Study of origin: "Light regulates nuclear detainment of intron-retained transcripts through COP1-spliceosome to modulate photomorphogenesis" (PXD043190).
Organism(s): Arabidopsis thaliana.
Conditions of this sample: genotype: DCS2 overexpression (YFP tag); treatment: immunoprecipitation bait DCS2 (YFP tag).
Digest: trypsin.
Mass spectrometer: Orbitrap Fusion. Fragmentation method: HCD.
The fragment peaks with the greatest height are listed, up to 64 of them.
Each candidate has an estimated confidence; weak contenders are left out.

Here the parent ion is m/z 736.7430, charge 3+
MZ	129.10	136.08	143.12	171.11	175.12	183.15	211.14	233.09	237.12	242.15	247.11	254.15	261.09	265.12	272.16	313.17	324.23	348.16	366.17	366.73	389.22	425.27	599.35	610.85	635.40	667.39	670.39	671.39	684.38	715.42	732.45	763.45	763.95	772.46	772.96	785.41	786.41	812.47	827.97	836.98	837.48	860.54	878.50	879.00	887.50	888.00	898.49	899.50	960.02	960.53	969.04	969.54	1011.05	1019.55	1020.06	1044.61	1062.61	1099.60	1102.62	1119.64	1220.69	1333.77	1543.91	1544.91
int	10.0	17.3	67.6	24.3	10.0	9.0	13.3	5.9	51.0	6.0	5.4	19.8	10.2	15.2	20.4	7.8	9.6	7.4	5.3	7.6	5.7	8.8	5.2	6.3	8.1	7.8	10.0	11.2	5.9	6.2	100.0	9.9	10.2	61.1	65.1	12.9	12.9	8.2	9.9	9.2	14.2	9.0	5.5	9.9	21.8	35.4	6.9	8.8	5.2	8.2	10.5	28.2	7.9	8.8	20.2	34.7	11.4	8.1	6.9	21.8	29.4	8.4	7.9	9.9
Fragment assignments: {"175.12": "y1+ +R", "635.40": "y5+", "732.45": "y6+ +P", "366.73": "y6++", "860.54": "y7+ +K", "1062.61": "y8+ +W(ox)", "1119.64": "y9+ +G", "1220.69": "y10+ +T", "610.85": "y10++", "1333.77": "y11+ +L", "667.39": "y11++", "1543.91": "y13+ +PL", "772.46": "y13++", "836.98": "y14++ +E", "887.50": "y15++ +T", "969.04": "y16++ +Y", "1019.55": "y17++ +T", "171.11": "b2+ +GI", "272.16": "b3+ +T", "715.42": "y6-NH3+", "1102.62": "y9-NH3+", "763.45": "y13-H2O++", "827.97": "y14-H2O++", "878.50": "y15-H2O++", "879.00": "y15-NH3++", "960.02": "y16-H2O++", "960.53": "y16-NH3++", "1011.05": "y17-NH3++", "254.15": "b3-H2O+", "143.12": "a2+", "183.15": "int(PL-CO)", "211.14": "int(PL)", "237.12": "int(TY-CO)", "247.11": "int(TY-H2O)", "265.12": "int(TY)", "324.23": "int(PLL)", "348.16": "int(TYT-H2O)", "366.17": "int(TYT)", "684.38": "int(PLLTGW(ox))", "136.08": "Y immonium", "763.95": "y13-H2O++ M+1", "772.96": "y13++ M+1", "837.48": "y14++ M+1", "888.00": "y15++ M+1", "1020.06": "y17++ M+1", "1544.91": "y13+ M+1"}
Best candidate: GITYTEPLLTGW(ox)KPPLHIR
ID confidence: probable, 90%
Molecular formula: C104H162N26O27; Calculated mass: 2207.2103 Da; Precursor mass error: -1.4 ppm; Share of listed intensity explained: 81%; Cleavages seen: 13 of 18; From protein: DEAD-box ATP-dependent RNA helicase 35 (RH35, Q9LU46); Protein positions: 100-118; Order taken from the database: G1-I2, P7-L8, P15-I18